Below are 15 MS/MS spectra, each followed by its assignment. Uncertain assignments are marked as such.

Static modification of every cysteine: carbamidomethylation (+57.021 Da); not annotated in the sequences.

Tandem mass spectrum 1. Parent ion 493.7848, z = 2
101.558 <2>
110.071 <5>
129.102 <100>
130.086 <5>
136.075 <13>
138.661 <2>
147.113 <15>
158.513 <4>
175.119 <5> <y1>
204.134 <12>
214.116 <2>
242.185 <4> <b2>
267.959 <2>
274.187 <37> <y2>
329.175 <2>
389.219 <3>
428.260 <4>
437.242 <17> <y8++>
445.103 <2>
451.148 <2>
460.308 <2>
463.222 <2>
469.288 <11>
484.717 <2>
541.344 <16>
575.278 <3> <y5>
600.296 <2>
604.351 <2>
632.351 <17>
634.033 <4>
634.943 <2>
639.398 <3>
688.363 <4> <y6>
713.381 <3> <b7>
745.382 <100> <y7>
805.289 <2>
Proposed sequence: LKGIADDVR (99%)
Modified residues: none; Precursor mass error: -0.6 ppm; Intensity explained: 42%; Measured neutral mass: 985.555 Da; Residues whose order the peaks leave open: A5-D7

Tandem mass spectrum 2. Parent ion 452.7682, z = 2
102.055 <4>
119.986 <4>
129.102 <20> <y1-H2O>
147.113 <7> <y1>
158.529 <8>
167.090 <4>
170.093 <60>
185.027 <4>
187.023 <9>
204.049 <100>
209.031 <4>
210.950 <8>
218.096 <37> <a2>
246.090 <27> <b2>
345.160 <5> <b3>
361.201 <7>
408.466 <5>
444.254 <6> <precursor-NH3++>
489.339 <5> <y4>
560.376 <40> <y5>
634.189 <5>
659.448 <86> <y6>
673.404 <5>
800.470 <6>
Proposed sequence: NMVATLKK (98%)
Modified residues: none; Precursor mass error: +0.7 ppm; Intensity explained: 50%; Measured neutral mass: 903.522 Da; Residues whose order the peaks leave open: N1-M2, T5-K7

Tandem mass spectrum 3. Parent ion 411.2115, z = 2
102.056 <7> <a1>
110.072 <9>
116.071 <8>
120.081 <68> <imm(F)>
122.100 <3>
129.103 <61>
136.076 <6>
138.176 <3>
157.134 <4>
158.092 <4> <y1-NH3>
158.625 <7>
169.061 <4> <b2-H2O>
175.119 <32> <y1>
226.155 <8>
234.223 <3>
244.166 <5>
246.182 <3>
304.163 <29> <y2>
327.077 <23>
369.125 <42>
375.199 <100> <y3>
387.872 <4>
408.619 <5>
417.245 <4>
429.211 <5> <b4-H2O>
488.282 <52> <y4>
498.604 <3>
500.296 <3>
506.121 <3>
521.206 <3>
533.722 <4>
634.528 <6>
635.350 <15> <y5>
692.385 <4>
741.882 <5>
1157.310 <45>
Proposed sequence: EGFLAER (99%)
Modified residues: none; Precursor mass error: +0.6 ppm; Intensity explained: 53%; Measured neutral mass: 820.408 Da; Residues whose order the peaks leave open: E1-G2

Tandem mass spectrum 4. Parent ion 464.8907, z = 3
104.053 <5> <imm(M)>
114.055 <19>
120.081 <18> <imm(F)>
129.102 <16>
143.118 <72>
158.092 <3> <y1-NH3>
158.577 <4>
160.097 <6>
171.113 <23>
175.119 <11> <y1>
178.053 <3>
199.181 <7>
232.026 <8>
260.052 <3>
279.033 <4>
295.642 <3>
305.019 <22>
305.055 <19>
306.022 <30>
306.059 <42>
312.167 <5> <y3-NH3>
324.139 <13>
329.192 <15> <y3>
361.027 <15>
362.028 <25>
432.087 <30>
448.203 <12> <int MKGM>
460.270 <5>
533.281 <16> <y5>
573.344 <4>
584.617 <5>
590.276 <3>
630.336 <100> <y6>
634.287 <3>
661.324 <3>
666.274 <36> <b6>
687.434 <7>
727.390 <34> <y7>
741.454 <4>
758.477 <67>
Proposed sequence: SMKGMMPPGFPGR (90%)
Modified residues: none; Precursor mass error: -0.7 ppm; Intensity explained: 36%; Measured neutral mass: 1391.650 Da; Residues whose order the peaks leave open: S1-M6, G9-F10, P11-G12

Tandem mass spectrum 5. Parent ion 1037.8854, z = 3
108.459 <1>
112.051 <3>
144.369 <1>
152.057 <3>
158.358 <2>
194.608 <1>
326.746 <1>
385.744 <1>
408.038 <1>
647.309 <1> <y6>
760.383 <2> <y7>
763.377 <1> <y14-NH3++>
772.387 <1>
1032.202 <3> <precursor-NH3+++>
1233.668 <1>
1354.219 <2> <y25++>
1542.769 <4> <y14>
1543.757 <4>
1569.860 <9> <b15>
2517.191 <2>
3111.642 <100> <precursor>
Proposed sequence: SGFINKEGTRPAVVIPTNEELVIAQDASR (60%); another sequence or form (40%)
Measured neutral mass: 3110.634 Da

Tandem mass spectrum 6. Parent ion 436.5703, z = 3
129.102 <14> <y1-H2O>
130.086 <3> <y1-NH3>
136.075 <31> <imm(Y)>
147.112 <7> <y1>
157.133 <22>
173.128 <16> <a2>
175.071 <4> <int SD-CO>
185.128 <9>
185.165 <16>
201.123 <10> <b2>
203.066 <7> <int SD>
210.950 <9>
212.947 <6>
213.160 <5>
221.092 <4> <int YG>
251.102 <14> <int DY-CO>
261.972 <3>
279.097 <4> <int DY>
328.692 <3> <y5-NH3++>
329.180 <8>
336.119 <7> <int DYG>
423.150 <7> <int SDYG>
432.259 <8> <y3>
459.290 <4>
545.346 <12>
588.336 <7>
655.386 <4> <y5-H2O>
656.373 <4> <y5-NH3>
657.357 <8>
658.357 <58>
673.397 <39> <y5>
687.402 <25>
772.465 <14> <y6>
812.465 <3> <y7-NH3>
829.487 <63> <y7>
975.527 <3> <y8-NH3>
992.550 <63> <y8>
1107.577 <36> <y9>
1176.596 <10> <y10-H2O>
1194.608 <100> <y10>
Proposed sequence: LSDYGVQLREK (99%)
Modified residues: none; Precursor mass error: +0.7 ppm; Intensity explained: 71%; Measured neutral mass: 1306.689 Da; Residues whose order the peaks leave open: Q7-L8, R9-E10

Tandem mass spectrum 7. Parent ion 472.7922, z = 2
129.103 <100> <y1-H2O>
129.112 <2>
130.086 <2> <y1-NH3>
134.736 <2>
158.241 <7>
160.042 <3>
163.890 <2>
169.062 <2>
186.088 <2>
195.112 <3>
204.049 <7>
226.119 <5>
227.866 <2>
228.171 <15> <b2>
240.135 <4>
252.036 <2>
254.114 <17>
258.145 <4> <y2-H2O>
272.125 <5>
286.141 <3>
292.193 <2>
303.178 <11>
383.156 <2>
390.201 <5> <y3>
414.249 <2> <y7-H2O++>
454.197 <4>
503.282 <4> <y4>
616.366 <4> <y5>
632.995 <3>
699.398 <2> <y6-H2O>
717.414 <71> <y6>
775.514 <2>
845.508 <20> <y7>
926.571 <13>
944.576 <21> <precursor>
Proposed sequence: VKTLLNEK (99%)
Modified residues: none; Precursor mass error: -0.4 ppm; Intensity explained: 71%; Measured neutral mass: 943.570 Da; Residues whose order the peaks leave open: N6-K8

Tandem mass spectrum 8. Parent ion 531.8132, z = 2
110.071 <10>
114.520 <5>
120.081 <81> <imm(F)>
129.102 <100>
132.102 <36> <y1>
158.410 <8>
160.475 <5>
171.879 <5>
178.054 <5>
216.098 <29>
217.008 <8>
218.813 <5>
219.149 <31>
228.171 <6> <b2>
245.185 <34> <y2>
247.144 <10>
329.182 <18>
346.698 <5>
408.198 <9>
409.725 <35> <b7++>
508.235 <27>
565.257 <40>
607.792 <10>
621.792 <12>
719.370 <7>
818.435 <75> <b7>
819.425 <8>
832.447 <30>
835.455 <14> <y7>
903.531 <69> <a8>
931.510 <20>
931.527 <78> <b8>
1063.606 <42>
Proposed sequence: VKKGEFELL (90%)
Modified residues: none; Precursor mass error: -0.2 ppm; Intensity explained: 49%; Measured neutral mass: 1061.612 Da; Residues whose order the peaks leave open: V1-K2, K3-E7

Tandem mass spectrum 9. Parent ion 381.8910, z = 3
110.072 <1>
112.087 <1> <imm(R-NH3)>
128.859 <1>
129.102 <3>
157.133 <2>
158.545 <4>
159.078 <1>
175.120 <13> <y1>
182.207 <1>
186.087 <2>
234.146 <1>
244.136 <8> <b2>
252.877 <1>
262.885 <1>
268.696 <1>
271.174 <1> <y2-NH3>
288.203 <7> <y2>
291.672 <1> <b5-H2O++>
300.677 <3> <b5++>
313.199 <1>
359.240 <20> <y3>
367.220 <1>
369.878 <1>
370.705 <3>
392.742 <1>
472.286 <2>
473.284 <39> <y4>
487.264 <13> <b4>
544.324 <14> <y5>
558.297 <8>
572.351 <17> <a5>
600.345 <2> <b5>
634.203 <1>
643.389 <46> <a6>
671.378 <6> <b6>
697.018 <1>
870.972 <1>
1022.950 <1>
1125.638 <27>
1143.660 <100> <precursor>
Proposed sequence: SRKDLANAIR (99%)
Modified residues: none; Precursor mass error: -0.7 ppm; Intensity explained: 81%; Measured neutral mass: 1142.651 Da; Residues whose order the peaks leave open: S1-R2, K3-D4

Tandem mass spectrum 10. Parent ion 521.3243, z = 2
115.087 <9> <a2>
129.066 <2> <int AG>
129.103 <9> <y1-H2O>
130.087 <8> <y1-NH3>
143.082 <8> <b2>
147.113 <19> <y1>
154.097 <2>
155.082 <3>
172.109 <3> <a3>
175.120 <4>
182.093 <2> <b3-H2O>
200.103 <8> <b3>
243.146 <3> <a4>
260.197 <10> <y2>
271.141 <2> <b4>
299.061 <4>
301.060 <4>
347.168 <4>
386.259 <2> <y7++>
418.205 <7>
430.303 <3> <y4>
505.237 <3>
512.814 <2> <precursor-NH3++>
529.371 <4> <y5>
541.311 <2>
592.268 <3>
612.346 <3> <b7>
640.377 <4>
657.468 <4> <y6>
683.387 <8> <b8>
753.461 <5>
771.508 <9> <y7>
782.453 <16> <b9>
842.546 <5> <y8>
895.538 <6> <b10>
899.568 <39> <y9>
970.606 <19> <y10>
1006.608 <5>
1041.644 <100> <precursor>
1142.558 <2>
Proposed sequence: AAGANKVAVIK (99%)
Modified residues: none; Precursor mass error: -0.2 ppm; Intensity explained: 85%; Measured neutral mass: 1040.634 Da; Residues whose order the peaks leave open: none

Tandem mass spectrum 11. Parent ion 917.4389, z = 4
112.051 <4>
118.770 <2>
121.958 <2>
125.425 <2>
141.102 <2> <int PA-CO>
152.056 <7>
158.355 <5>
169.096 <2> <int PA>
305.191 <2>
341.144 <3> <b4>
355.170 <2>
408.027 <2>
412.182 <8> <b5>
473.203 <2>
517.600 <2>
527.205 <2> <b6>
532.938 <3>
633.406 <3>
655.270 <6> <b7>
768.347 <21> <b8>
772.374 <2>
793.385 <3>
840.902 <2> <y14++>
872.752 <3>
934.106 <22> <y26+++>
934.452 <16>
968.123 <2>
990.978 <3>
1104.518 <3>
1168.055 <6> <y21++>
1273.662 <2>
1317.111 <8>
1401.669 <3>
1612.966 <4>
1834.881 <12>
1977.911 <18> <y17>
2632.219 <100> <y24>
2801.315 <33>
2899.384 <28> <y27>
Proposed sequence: (pyro)-QATGADQLVPAPEAGATQPAEFHCHPSNTINALNR (90%)
Modified residues: cyclisation to pyroglutamate on the N-terminus; Precursor mass error: -0.4 ppm; Intensity explained: 63%; Measured neutral mass: 3665.726 Da; Residues whose order the peaks leave open: Q1-G4, P10-A11, P12-A14, G15-Q18, P19-E21, F22-R35

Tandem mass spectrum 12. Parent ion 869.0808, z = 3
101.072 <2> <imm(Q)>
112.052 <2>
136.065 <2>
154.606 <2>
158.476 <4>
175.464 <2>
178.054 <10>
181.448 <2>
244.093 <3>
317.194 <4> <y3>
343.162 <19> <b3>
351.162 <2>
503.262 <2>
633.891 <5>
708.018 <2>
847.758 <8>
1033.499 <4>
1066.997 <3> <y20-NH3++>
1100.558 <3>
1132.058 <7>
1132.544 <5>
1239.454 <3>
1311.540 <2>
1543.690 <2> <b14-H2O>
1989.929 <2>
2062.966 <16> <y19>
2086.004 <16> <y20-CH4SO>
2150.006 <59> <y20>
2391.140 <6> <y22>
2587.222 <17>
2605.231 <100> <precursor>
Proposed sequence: VDQLSNDVNAM(ox)RSDVQAAKDDAAR (60%); another sequence or form (40%)
Measured neutral mass: 2604.221 Da

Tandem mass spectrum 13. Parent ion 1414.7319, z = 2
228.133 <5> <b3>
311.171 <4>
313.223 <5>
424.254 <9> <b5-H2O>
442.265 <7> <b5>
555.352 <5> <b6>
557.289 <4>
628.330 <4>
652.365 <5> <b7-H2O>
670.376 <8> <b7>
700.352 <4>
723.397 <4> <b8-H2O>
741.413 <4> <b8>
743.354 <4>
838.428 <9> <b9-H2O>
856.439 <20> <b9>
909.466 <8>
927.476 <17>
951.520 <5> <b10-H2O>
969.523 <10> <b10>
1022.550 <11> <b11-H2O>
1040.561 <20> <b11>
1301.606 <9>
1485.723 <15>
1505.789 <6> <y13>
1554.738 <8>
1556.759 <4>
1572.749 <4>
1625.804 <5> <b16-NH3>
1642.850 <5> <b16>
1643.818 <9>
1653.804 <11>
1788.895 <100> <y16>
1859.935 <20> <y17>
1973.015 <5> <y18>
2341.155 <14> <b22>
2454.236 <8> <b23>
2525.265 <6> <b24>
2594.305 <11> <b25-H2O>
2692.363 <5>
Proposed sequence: IGGITLDADLAPGEYRPLTEEEIASVV (98%)
Modified residues: none; Precursor mass error: +0.0 ppm; Intensity explained: 73%; Measured neutral mass: 2827.449 Da; Residues whose order the peaks leave open: I1-G3, I4-T5, P12-E14, Y15-R16, P17-E22, S25-V27

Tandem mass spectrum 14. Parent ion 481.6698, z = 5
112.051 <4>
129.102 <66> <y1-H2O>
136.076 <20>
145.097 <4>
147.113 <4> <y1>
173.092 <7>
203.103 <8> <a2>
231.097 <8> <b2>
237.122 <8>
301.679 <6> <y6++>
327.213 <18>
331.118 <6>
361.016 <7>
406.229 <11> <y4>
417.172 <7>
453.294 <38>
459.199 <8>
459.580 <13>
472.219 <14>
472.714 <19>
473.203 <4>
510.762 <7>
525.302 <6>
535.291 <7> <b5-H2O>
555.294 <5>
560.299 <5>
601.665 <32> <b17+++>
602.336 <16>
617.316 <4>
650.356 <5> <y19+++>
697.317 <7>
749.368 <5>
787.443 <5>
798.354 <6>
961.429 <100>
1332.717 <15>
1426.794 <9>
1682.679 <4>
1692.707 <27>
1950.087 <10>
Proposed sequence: TEPKPVAQTPKRTEPAAPVASTK (60%); another sequence or form (40%)
Measured neutral mass: 2403.313 Da

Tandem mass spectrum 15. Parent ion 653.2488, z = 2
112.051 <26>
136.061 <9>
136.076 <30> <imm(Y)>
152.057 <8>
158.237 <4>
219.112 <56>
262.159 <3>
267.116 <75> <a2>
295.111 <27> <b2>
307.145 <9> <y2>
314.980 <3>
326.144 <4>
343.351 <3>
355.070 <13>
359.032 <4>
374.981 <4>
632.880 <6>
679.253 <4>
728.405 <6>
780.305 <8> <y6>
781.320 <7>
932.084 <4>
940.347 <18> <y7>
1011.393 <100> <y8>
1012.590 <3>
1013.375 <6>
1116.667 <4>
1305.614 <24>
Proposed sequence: YMACTNEECK (90%)
Modified residues: only the fixed ones; Precursor mass error: -0.4 ppm; Intensity explained: 57%; Measured neutral mass: 1304.483 Da; Residues whose order the peaks leave open: Y1-M2, T5-E8, C9-K10

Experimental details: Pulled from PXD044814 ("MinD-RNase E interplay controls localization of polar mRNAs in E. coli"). Species sampled: Escherichia coli. The digesting enzyme was trypsin. The data come from Q Exactive Plus. The peak lists were processed by MaxQuant, which moves fragments of known charge to their 1+ m/z.